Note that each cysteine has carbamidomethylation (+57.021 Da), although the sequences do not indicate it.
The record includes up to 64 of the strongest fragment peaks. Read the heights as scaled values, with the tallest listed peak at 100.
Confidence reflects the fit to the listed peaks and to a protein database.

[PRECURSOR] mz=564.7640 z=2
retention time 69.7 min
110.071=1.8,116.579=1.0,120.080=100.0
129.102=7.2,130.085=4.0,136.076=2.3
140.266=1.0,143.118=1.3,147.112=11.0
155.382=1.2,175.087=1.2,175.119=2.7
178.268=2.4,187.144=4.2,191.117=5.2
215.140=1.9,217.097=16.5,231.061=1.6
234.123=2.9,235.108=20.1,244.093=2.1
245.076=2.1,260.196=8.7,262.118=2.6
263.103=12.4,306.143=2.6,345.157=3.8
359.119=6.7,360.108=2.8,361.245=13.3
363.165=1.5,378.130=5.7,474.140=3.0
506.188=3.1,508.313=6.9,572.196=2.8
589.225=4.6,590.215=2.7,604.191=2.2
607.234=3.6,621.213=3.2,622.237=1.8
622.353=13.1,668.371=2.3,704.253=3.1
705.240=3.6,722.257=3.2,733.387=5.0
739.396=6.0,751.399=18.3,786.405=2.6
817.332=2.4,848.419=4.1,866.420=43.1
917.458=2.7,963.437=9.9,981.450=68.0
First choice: FDDENFTLK, almost certain, 99%
Mods: none
Elemental formula: C51H73N11O18
Matched intensity: 82%
Bond coverage: 8 of 8
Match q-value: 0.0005
Protein match: Peptidyl-prolyl cis-trans isomerase E (g.25738, A0A1B6F4F8)
Neutral mass: 1127.513 Da
Peak assignments:
- imm(F), 120.080
- y8, 981.450
- y7, 866.420
- a2, 235.108
- y6, 751.399
- y3, 361.245
- y5, 622.353
- b2, 263.103
- y1, 147.112
- y8-H2O, 963.437
- y2, 260.196
- y1-H2O, 129.102
- y4, 508.313
- DEN internal, 359.119
- b3, 378.130
- y6-H2O, 733.387
- TL-CO internal, 187.144
- y7-H2O, 848.419
- y1-NH3, 130.085
- NFT-H2O internal, 345.157
- b5, 621.213
- DENF internal, 506.188
- NF-CO internal, 234.123
- NF internal, 262.118
- b5-NH3, 604.191
- EN internal, 244.093
- DE internal, 245.076
- TL internal, 215.140
- DD internal, 231.061
- NFT internal, 363.165

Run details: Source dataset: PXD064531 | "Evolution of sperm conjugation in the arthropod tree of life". Sample conditions: organism: Lepyronia quadrangularis; material: spermatostyles (pooled from several males); extract: SDS-PAGE gel slice, in-gel tryptic digest; fraction: gel slice 4. Cleavage enzyme: trypsin. Instrument: Orbitrap Fusion Lumos.